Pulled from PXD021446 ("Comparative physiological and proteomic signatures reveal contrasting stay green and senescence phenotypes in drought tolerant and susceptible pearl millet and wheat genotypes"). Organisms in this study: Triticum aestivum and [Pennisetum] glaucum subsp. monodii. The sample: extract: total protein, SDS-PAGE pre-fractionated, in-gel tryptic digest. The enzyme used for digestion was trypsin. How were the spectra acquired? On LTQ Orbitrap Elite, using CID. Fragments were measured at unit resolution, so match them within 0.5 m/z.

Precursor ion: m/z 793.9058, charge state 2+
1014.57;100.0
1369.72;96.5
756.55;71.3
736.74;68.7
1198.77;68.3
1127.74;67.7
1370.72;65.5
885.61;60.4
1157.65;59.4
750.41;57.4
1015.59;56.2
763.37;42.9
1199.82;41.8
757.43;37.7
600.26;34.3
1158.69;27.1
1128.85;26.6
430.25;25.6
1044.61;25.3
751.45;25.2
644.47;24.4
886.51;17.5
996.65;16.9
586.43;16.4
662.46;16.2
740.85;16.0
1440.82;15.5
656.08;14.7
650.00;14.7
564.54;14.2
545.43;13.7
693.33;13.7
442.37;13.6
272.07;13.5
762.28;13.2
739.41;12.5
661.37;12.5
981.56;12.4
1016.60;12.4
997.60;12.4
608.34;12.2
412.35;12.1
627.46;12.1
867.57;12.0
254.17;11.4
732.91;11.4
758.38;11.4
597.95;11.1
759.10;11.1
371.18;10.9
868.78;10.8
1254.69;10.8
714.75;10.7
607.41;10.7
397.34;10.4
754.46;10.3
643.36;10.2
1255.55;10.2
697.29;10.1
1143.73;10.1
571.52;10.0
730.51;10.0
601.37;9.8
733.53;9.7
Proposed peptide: DSSVAIEEGRLPDAK
Estimated confidence: 0.99
Mods: none; Formula: C66H111N19O26; Calculated monoisotopic mass: 1585.7948 Da; Error: +1.4 ppm; Bond coverage: 11 of 14; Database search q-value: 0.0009
Assigned peaks: 430.25: y4, 756.55: y7, 885.61: y8, 1014.57: y9, 1127.74: y10, 564.54: y10^2+, 1198.77: y11, 600.26: y11^2+, 736.74: y14^2+, 1044.61: b10, 1157.65: b11, 1254.69: b12, 1369.72: b13, 1440.82: b14, 412.35: y4-H2O, 867.57: y8-H2O, 996.65: y9-H2O, 371.18: b4-H2O, 442.37: b5-H2O, 545.43: a6, 757.43: y7 iso1, 886.51: y8 iso1, 1015.59: y9 iso1, 1128.85: y10 iso1, 1158.69: b11 iso1, 1199.82: y11 iso1, 1255.55: b12 iso1, 1370.72: b13 iso1